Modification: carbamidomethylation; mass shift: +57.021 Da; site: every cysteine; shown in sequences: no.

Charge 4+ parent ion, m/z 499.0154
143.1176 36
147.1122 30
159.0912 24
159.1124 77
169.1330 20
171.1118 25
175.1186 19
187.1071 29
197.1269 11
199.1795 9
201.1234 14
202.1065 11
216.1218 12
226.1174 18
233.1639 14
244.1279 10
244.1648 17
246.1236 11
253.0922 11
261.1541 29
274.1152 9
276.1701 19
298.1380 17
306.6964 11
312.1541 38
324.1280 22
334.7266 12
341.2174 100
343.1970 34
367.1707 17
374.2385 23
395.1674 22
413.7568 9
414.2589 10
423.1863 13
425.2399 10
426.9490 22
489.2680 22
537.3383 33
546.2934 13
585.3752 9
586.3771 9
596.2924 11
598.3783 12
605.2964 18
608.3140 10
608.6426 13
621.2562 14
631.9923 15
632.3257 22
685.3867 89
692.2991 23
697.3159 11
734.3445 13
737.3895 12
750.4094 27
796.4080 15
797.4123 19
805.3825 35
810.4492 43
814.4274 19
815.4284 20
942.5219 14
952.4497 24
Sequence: VAAEHPDAIFKEPVDINK
Confidence: 0.99
Modifications: none; Error: +0.4 ppm; Cleavages seen: 11 of 17; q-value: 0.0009; Neutral mass: 1992.032 Da
Fragment matches: y6 = 685.3867; internal-PVD = 312.1541; a2 = 143.1176; y6^2 = 343.1970; y1 = 147.1122; y2 = 261.1541; b2 = 171.1118; y3 = 374.2385; y4 = 489.2680; y17^3 M+1 = 632.3257; y7 M+1 = 815.4284; y7 = 814.4274; b6 = 605.2964; y7-H2O = 796.4080; y17^3 = 631.9923; y8 = 942.5219; y16^3 M+1 = 608.6426; y11^3 = 425.2399; y2-NH3 = 244.1279; y16^3 = 608.3140

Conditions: Digestion protease: trypsin. The measurements used Q Exactive HF-X as the mass spectrometer and HCD for fragmentation.